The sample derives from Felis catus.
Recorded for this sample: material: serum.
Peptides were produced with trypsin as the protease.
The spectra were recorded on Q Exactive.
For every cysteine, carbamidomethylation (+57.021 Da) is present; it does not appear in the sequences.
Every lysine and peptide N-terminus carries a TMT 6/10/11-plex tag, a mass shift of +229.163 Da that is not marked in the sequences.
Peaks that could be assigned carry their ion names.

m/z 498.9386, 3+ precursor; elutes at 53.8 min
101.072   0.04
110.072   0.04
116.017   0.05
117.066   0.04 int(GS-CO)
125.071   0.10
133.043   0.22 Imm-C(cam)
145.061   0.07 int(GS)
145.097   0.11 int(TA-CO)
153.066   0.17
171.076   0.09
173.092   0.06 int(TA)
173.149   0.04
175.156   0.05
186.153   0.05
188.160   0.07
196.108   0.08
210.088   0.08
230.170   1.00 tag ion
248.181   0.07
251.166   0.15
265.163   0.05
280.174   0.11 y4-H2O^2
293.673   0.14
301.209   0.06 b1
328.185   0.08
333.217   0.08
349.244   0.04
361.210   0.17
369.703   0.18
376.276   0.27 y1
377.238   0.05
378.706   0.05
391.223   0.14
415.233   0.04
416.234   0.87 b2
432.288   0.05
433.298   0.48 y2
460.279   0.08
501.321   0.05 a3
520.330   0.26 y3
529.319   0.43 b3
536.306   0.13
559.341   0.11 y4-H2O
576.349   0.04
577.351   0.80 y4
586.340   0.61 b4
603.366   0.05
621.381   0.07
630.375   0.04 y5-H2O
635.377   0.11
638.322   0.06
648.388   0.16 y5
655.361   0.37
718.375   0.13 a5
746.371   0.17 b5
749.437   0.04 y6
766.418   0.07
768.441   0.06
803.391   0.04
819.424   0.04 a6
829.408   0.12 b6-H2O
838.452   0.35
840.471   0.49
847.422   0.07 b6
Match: ADIGCTAGSGK [very high, 99%]
Calculated monoisotopic mass: 1493.7914 Da; Mass error: +1.7 ppm; Bond coverage: 10 of 10; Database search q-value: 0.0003; Source protein: Complement C3 (C3, A0ABI8ASK7); Protein positions: 624-634; Protein's organism: Felis catus; Neutral mass: 1493.794 Da